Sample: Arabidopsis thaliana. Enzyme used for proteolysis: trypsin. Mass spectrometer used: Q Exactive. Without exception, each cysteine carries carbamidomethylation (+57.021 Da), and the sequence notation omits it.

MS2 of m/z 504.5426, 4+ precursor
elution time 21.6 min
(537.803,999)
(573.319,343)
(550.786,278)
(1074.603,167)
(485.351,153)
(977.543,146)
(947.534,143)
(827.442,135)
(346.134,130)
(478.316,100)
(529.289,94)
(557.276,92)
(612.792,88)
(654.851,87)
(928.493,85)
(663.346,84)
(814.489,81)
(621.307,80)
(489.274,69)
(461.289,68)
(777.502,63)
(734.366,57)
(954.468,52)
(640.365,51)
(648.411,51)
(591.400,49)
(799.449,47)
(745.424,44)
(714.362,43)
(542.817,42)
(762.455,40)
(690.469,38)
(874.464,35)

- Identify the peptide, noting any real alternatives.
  {"KLHVIVSYQGQNYPIKK": "99%"}

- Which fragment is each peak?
  b4-NH3	461.289
b4	478.316
y4	485.351
b5	591.400
y5	648.411
y11++	663.346
b6	690.469
y6-NH3	745.424
y6	762.455
b7	777.502
y8	947.534

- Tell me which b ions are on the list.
  b4, b5, b6 and b7.